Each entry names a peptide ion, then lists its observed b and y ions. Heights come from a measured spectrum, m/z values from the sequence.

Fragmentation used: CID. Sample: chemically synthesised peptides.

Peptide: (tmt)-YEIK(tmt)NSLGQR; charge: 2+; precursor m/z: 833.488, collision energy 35
(303.178 2) (y2);(360.199 7) (y3);(393.234 22) (b1);(473.283 15) (y4);(516.312 5) (y7 2+);(522.276 70) (b2)
(553.834 6) (b5 2+);(560.315 20) (y5);(572.854 61) (y8 2+);(597.350 13) (b6 2+);(635.360 18) (b3);(637.375 20) (y9 2+)
(653.892 15) (b7 2+);(674.358 32) (y6);(682.403 15) (b8 2+);(746.432 100) (b9 2+);(992.618 34) (b4);(1031.616 45) (y7)
(1106.661 26) (b5);(1144.700 66) (y8);(1193.693 13) (b6);(1273.743 60) (y9);(1306.777 22) (b7);(1363.799 10) (b8)
(1491.857 75) (b9)

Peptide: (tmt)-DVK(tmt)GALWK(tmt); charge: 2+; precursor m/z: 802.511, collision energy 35
(345.197 8) (b1);(376.276 20) (y1);(444.266 4) (b2);(465.295 2) (b5 2+);(521.837 5) (b6 2+);(562.355 19) (y2)
(580.881 7) (y6 2+);(614.876 5) (b7 2+);(630.416 100) (y7 2+);(675.439 10) (y3);(746.476 6) (y4);(858.545 4) (b4)
(929.582 11) (b5);(1042.666 14) (b6);(1160.756 7) (y6);(1228.745 13) (b7);(1259.824 7) (y7)

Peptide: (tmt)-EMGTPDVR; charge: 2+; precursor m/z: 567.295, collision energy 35
(175.119 7) (y1);(274.187 69) (y2);(294.161 1) (y5 2+);(359.213 10) (b1);(486.267 3) (y4);(490.253 5) (b2)
(547.275 6) (b3);(587.315 4) (y5);(644.336 4) (y6);(648.322 18) (b4);(775.377 14) (y7);(860.402 100) (b6)
(959.471 8) (b7)

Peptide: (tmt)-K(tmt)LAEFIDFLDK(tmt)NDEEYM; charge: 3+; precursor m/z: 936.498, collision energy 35
(313.122 5) (y2);(350.760 2) (b2 2+);(386.278 5) (b3 2+);(450.800 27) (b4 2+);(524.334 30) (b5 2+);(580.876 30) (b6 2+)
(587.428 7) (b1);(638.389 100) (b7 2+);(700.512 5) (b2);(711.924 55) (b8 2+);(768.466 34) (b9 2+);(771.549 5) (b3)
(800.277 5) (y6);(825.979 43) (b10 2+);(880.916 34) (y12 2+);(900.592 9) (b4);(1004.608 48) (b11 2+);(1047.660 9) (b5)
(1061.629 20) (b12 2+);(1119.143 32) (b13 2+);(1157.535 25) (y7);(1160.744 7) (b6);(1183.664 34) (b14 2+);(1248.185 91) (b15 2+)
(1272.562 27) (y8);(1275.771 9) (b7);(1329.717 7) (b16 2+);(1385.646 9) (y9);(1422.840 2) (b8);(1532.714 14) (y10)
(1647.741 7) (y11);(1650.951 7) (b10)

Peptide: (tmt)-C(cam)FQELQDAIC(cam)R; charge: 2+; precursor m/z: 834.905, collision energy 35
(317.652 1) (y5 2+);(335.150 4) (y2);(390.201 17) (b1);(448.234 3) (y3);(519.271 95) (y4);(537.269 10) (b2)
(634.298 10) (y5);(665.328 20) (b3);(762.356 10) (y6);(794.370 47) (b4);(875.440 28) (y7);(907.455 26) (b5)
(1004.483 12) (y8);(1035.513 16) (b6);(1132.542 10) (y9);(1150.540 100) (b7);(1221.577 18) (b8);(1279.610 22) (y10)
(1334.661 14) (b9);(1494.692 8) (b10)

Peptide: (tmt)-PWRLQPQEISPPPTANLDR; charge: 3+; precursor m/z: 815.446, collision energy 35
(335.205 1) (b3 2+);(393.709 8) (y7 2+);(403.230 1) (y3);(442.235 21) (y8 2+);(455.777 10) (b5 2+);(490.762 26) (y9 2+)
(504.303 3) (b6 2+);(513.302 3) (b2);(517.273 2) (y4);(534.278 2) (y10 2+);(568.332 17) (b7 2+);(588.310 6) (y5)
(632.854 61) (b8 2+);(655.341 2) (y12 2+);(669.403 5) (b3);(689.358 58) (y6);(719.370 20) (y13 2+);(732.912 100) (b10 2+)
(767.897 9) (y14 2+);(781.438 13) (b11 2+);(782.487 16) (b4);(786.410 27) (y7);(829.964 1) (b12 2+);(878.491 1) (b13 2+)
(883.463 36) (y8);(910.546 25) (b5);(929.015 4) (b14 2+);(964.533 7) (b15 2+);(966.518 3) (y17 2+);(980.516 78) (y9)
(1021.555 6) (b16 2+);(1059.558 3) (y18 2+);(1067.548 47) (y10);(1078.097 2) (b17 2+);(1135.657 38) (b7);(1180.632 14) (y11)
(1264.700 9) (b8);(1309.675 4) (y12);(1377.784 7) (b9);(1437.733 2) (y13);(1464.816 18) (b10);(1534.786 3) (y14)